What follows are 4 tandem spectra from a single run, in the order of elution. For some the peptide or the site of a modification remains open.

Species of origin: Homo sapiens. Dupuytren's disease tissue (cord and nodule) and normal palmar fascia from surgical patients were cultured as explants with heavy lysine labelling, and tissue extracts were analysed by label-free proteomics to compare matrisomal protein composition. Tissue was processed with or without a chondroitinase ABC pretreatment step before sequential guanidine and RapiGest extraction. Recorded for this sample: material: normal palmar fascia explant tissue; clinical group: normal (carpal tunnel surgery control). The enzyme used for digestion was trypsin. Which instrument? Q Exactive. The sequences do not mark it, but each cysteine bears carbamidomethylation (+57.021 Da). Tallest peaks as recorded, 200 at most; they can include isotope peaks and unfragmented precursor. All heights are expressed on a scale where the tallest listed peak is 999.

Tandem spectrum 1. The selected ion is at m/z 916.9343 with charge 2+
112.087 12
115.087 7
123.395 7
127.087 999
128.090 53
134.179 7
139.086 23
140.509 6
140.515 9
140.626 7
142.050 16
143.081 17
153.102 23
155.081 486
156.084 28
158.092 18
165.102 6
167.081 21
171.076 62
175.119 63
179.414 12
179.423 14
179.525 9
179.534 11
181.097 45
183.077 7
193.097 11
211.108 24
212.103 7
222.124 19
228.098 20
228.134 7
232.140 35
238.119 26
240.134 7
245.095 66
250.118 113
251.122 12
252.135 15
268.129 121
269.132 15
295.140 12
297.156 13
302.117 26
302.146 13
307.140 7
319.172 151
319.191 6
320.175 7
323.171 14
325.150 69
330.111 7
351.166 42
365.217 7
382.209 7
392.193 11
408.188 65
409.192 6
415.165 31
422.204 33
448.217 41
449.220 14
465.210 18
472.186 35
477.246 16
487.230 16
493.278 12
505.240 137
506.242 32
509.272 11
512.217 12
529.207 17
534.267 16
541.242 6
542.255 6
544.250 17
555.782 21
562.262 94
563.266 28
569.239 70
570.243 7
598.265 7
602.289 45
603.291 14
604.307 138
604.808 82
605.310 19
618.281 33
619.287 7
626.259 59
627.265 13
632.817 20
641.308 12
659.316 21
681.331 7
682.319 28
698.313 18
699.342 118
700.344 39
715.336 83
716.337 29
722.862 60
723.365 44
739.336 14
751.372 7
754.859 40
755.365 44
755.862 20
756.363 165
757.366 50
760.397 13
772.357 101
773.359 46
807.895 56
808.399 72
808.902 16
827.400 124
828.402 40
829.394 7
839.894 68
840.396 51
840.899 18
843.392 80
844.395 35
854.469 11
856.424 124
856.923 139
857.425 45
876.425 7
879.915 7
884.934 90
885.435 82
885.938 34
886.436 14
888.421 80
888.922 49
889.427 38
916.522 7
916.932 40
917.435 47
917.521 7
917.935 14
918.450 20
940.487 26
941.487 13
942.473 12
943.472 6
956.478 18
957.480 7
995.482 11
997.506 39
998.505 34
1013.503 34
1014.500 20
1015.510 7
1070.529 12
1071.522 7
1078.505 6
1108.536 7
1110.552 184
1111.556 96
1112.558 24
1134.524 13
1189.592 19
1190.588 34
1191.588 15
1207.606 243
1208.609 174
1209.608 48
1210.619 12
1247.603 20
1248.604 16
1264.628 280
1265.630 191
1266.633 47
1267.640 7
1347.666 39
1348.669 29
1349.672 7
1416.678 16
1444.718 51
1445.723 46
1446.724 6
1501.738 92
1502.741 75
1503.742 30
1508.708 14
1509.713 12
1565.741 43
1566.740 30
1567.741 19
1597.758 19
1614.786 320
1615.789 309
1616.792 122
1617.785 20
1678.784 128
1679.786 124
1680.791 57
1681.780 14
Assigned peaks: y1 175.119; y2 232.140; y3 319.172; y4 448.217; y5 505.240; y6 602.289; y7 699.342; y8 756.363; y9 827.400; y10 940.487; y11 997.506; y12 1110.552; y12++ 555.782; y13 1207.606; y13++ 604.307; y14 1264.628; y14++ 632.817; y16 1508.708; y16++ 754.859; y17 1565.741; y18 1678.784; y18++ 839.894; y19++ 888.421; b2 155.081; b3 268.129; b4 325.150; b5 422.204; b6 569.239; b7 626.259; b13 1134.524; y1-NH3 158.092; y3-NH3 302.146; y5-H2O 487.230; y7-H2O 681.331; y7-NH3 682.319; y8-NH3 739.336; y13-H2O 1189.592; y13-NH3 1190.588; y14-NH3 1247.603; y15-CH4SO 1347.666; y16-CH4SO 1444.718; y16-CH4SO++ 722.862; y17-CH4SO 1501.738; y18-CH4SO 1614.786; y18-CH4SO++ 807.895; y19-CH4SO++ 856.424; y19-NH3++ 879.915; b3-H2O 250.118; b4-H2O 307.140; b7-CH4SO 562.262; b8-CH4SO 659.316; b9-CH4SO 772.357; b11-CH4SO 942.473; b12-CH4SO 1013.503; b13-CH4SO 1070.529; a2 127.087; a3 240.134; a4 297.156; a6 541.242; a7 598.265; precursor-CH4SO++ 884.934; precursor++ 916.932; int P[+15.9949]G-CO 143.081; int P[+15.9949]G 171.076; int PP[+15.9949] 211.108; int PM[+15.9949] 245.095; int GPP 252.135; int GPM[+15.9949] 302.117; int AGPP 323.171; int P[+15.9949]GPM[+15.9949] 415.165; int P[+15.9949]GPM[+15.9949]G 472.186; int PP[+15.9949]GLAG 509.272; int PP[+15.9949]GPM[+15.9949] 512.217; imm R-NH3 112.087; a2 13C 128.090; b2 13C 156.084; b3-H2O 13C 251.122; b3 13C 269.132; y3 13C 320.175; y4 13C 449.220; y5 13C 506.242; b7-CH4SO 13C 563.266; b6 13C 570.243; y6 13C 603.291; y13++ 13C 604.808; y13++ 13C2 605.310; b7 13C 627.265; y7 13C 700.344; y16-CH4SO++ 13C 723.365; y16++ 13C 755.365; y16++ 13C2 755.862; y8 13C 757.366; b9-CH4SO 13C 773.359; y18-CH4SO++ 13C 808.399; y18-CH4SO++ 13C2 808.902; y9 13C 828.402; y18++ 13C 840.396; y18++ 13C2 840.899; y19-CH4SO++ 13C 856.923; y19-CH4SO++ 13C2 857.425; precursor-CH4SO++ 13C 885.435; precursor-CH4SO++ 13C2 885.938; precursor-CH4SO++ 13C3 886.436; y19++ 13C 888.922; y19++ 13C2 889.427; precursor++ 13C 917.435; precursor++ 13C2 917.935; y10 13C 941.487; b11-CH4SO 13C 943.472; y11 13C 998.505; b12-CH4SO 13C 1014.500; b12-CH4SO 13C2 1015.510; y12 13C 1111.556; y12 13C2 1112.558; y13-NH3 13C 1191.588; y13 13C 1208.609; y13 13C2 1209.608; y13 13C3 1210.619; y14-NH3 13C 1248.604; y14 13C 1265.630; y14 13C2 1266.633; y14 13C3 1267.640; y15-CH4SO 13C 1348.669; y15-CH4SO 13C2 1349.672; y16-CH4SO 13C 1445.723; y16-CH4SO 13C2 1446.724; y17-CH4SO 13C 1502.741; y17-CH4SO 13C2 1503.742; y16 13C 1509.713; y17 13C 1566.740; y17 13C2 1567.741; y18-CH4SO 13C 1615.789; y18-CH4SO 13C2 1616.792; y18-CH4SO 13C3 1617.785; y18 13C 1679.786; y18 13C2 1680.791; y18 13C3 1681.780
Possible peptides:
* GPP[+15.9949]GPM[+15.9949]GPP[+15.9949]GLAGPPGESGR [70%]
* GPP[+15.9949]GP[+15.9949]MGPP[+15.9949]GLAGPPGESGR [5%]
* something else [25%]
Positional isomers that this scan does not fully resolve.

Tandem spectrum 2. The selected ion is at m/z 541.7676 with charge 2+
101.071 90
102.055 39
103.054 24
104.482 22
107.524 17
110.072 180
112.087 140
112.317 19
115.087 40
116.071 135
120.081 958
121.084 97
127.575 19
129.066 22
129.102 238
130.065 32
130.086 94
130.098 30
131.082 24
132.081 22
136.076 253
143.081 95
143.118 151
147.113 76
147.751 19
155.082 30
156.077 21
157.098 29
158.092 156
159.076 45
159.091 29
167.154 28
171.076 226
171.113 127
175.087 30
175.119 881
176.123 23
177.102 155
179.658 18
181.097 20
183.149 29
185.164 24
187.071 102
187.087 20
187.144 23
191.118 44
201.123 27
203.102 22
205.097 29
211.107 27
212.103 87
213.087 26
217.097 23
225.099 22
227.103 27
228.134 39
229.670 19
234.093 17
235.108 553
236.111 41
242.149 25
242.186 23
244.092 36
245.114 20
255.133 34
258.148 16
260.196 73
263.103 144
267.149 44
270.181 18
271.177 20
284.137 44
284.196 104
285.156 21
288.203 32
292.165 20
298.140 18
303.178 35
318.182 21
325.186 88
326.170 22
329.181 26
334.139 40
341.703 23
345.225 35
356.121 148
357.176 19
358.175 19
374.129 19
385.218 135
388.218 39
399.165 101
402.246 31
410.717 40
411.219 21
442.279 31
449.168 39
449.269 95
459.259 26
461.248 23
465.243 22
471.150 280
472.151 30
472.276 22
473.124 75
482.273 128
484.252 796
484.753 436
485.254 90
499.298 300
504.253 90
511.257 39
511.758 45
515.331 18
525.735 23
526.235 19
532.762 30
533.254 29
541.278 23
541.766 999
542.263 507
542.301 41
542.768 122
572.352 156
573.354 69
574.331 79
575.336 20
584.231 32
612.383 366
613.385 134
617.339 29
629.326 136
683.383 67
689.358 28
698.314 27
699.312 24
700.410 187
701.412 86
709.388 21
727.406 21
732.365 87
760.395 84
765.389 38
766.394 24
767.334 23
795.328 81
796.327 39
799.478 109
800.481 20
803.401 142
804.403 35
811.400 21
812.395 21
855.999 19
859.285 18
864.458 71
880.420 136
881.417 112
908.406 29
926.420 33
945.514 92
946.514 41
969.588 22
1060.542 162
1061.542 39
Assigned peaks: nothing assigned
Possible peptides: not identified

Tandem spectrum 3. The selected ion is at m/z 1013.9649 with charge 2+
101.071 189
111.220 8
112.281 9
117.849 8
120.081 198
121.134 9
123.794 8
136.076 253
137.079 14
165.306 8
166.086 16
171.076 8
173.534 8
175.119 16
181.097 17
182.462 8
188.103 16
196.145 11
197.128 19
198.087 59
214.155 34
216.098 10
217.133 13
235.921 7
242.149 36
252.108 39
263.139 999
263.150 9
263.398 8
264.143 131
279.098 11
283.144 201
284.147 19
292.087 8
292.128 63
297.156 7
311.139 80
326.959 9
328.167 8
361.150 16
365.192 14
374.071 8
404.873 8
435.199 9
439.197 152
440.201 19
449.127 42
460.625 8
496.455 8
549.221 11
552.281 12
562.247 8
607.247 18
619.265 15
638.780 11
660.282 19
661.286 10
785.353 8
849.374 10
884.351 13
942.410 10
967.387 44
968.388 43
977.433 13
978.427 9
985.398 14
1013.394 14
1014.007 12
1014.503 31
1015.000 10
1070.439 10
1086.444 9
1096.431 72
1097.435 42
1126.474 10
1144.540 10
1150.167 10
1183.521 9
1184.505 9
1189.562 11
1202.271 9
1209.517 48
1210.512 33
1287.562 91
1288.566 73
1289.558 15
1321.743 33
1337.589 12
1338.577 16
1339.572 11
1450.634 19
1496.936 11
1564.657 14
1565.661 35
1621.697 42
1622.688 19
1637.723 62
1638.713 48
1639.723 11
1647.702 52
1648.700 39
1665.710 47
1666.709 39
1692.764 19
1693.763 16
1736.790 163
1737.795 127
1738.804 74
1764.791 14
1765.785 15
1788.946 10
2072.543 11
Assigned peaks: y1 166.086; y2 263.139; b2 311.139; b3 439.197; b4 552.281; b10 1287.562; b11 1450.634; b12 1564.657; b13 1665.710; b14 1764.791; b13-H2O 1647.702; a2 283.144; a13 1637.723; a14 1736.790; int NT-CO 188.103; int VP 197.128; int NT-H2O 198.087; int QI-CO 214.155; int NT 216.098; int QI 242.149; int YD 279.098; int YQ 292.128; int DRY 435.199; imm Q 101.071; imm F 120.081; imm Y 136.076; imm Y 13C 137.079; y2 13C 264.143; a2 13C 284.147; b3 13C 440.201; b10 13C 1288.566; a13 13C 1638.713; a13 13C2 1639.723; b13-H2O 13C 1648.700; b13 13C 1666.709; a14 13C 1737.795; a14 13C2 1738.804; b14 13C 1765.785
Possible peptides:
* FYQIEGDRYDYNTVPF [99%]
PTMs: none; Mass error: +2.2 ppm; Explained intensity: 74%; Specificity: one end was not made by the enzyme

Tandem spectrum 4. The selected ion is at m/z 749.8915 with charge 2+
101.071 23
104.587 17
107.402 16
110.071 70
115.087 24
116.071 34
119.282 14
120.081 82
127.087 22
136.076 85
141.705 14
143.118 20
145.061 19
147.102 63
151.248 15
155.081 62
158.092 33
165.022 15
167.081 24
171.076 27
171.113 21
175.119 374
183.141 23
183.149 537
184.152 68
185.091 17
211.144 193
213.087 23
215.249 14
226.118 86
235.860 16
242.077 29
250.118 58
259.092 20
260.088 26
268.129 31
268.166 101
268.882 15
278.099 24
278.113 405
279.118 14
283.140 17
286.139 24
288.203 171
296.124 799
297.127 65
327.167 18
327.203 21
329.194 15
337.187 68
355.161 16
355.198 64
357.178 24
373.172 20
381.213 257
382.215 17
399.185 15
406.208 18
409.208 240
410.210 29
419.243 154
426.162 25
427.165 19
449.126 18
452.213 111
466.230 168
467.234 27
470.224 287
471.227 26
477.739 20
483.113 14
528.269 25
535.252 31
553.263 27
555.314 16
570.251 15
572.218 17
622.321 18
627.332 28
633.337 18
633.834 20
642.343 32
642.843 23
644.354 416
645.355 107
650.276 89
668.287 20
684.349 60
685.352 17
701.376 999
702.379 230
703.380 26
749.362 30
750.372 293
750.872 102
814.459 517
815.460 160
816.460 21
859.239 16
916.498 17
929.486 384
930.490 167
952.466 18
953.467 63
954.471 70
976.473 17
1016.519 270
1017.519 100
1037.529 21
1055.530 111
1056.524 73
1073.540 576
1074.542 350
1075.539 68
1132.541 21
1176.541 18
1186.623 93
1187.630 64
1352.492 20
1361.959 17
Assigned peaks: y1 175.119; y2 288.203; y3 419.243; y5 644.354; y6 701.376; y7 814.459; y8 929.486; y9 1016.519; y10 1073.540; y11 1186.623; y12++ 642.343; b10 952.466; y1-NH3 158.092; y5-NH3 627.332; y6-NH3 684.349; y10-H2O 1055.530; y10-H2O++ 528.269; y12-H2O++ 633.337; y12-NH3++ 633.834; b3-NH3 296.124; b4-NH3 409.208; b5-NH3 466.230; b6-NH3 553.263; b7-NH3 668.287; a1 101.071; int GP-CO 127.087; int LG-CO 143.118; int GS 145.061; int GP 155.081; int SP-H2O 167.081; int LG 171.113; int PL-CO 183.149; int SP 185.091; int PL 211.144; int PQ 226.118; int GSD-H2O 242.077; int GSD 260.088; int PLG 268.166; int GPQ 283.140; int DLG 286.139; int SPLG 355.198; int LGSD 373.172; int PLGSD 470.224; int PL-CO 13C 184.152; b3-NH3 13C 297.127; b4-NH3 13C 410.210; b5-NH3 13C 467.234; int PLGSD 13C 471.227; y12++ 13C 642.843; y5 13C 645.355; y6-NH3 13C 685.352; y6 13C 702.379; y6 13C2 703.380; y7 13C 815.460; y7 13C2 816.460; y8 13C 930.490; y9 13C 1017.519; y10 13C 1074.542; y10 13C2 1075.539; y11 13C 1187.630
Possible peptides:
* QSPLGSDLGPQMLR [99%]
PTMs: none; Mass error: +5.0 ppm; Explained intensity: 76%; Specificity: one end was not made by the enzyme